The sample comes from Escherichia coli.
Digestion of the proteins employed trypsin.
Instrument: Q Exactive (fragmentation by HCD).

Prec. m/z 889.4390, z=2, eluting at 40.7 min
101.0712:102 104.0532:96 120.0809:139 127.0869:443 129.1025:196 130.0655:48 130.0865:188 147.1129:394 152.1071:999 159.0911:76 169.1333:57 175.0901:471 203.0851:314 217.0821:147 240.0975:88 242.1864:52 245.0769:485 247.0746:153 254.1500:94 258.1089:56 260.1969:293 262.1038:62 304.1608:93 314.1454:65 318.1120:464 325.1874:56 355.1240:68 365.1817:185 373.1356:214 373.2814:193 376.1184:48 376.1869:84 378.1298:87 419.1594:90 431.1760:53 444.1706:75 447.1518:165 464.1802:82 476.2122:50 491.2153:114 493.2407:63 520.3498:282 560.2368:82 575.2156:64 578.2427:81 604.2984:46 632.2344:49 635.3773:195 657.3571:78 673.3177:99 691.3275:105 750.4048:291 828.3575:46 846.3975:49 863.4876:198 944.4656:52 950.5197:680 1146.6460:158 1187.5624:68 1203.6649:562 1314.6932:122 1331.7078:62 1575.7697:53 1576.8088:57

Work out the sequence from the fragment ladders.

A precursor at m/z 889.4390 with charge 2+ means a neutral mass of 1776.863 Da.

y series, reading in from the C-terminus, initial value water plus a proton (19.018):
y1 147.1129: +128.0951 = K
y2 260.1969: +113.0840 = L/I
y3 373.2814: +113.0845 = L/I
y4 520.3498: +147.0684 = F
y5 635.3773: +115.0275 = D
y6 750.4048: +115.0275 = D
y7 863.4876: +113.0828 = L/I
y8 950.5197: +87.0321 = S
y(n) 1146.6460: +196.1263 = a gap that may be P + V (this step gives no order)
y(n) 1203.6649: +57.0189 = G
Difference between MH+ and the last y ion: 574.21 = a gap, not read here

b series, N-terminal residue first, counted from a proton (1.007):
b2 203.0851: +202.0778 = a gap that may be A + M, or D + S, or T + T (this step gives no order)
b3 318.1120: +115.0269 = D
b4 447.1518: +129.0398 = E
b5 575.2156: +128.0638 = Q
b6 632.2344: +57.0188 = G
b(n) 828.3575: +196.1231 = a gap that may be P + V (this step gives no order)

Partial sequence: [202.0778 Da]DEQG[196.1231 Da]SLDDFLLK. L stands for leucine or isoleucine, which have the same mass.

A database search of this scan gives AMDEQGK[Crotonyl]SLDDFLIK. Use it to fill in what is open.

AM accounts for the 202.0778 gap (calc. 202.078).
K[Crotonyl] accounts for the 196.1231 gap (calc. 196.121).
The whole peptide comes to 1776.860 Da, against 1776.863 measured.

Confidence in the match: 0.99
Fragment matches: {"y1": 147.1129, "y2": 260.1969, "y3": 373.2814, "y4": 520.3498, "y5": 635.3773, "y6": 750.4048, "y7": 863.4876, "y8": 950.5197, "y9": 1146.6460, "y10": 1203.6649, "b2": 203.0851, "b3": 318.1120, "b4": 447.1518, "b5": 575.2156, "b6": 632.2344, "b7": 828.3575, "y1-H2O": 129.1025, "y1-NH3": 130.0865, "y2-H2O": 242.1864, "y11-NH3": 1314.6932, "y11-H2O²⁺": 657.3571, "a2": 175.0901, "a4": 419.1594, "int(DE-CO)": 217.0821, "int(EQ-H2O)": 240.0975, "int(DE)": 245.0769, "int(MD)": 247.0746, "int(GK[Crotonyl])": 254.1500, "int(EQ)": 258.1089, "int(DEQ-H2O)": 355.1240, "int(DEQ)": 373.1356, "int(MDE)": 376.1184, "int(DFL)": 376.1869, "int(DDF)": 378.1298, "int(SLDD)": 431.1760, "int(LDDF)": 491.2153, "immonium Q": 101.0712, "immonium M": 104.0532, "immonium F": 120.0809}